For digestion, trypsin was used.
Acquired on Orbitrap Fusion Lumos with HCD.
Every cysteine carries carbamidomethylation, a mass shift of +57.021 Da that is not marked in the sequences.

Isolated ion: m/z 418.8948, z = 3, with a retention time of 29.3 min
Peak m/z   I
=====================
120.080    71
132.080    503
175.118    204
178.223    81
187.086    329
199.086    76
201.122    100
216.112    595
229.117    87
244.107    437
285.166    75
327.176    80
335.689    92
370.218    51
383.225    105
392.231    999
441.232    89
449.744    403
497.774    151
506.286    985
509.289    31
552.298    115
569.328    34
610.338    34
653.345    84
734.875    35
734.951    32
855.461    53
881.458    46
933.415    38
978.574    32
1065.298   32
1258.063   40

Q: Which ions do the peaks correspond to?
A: 175.118 = y1+ +R, 569.328 = y4+ +HTR, 285.166 = y4++, 335.689 = y5++ +T, 392.231 = y6++ +L, 449.744 = y7++ +D, 506.286 = y8++ +L, 244.107 = b2+ +GW, 552.298 = y4-NH3+, 653.345 = y5-NH3+, 327.176 = y5-NH3++, 383.225 = y6-H2O++, 881.458 = y7-NH3+, 441.232 = y7-NH3++, 497.774 = y8-NH3++, 216.112 = a2+, 201.122 = internal-LD-CO, 229.117 = internal-LD

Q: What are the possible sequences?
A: GWLDLTHTRR
Reliability: 0.99

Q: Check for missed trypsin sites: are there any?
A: 1, C-terminal to R9.

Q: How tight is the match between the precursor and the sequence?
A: Theoretical m/z 418.8949; mass error -0.3 ppm.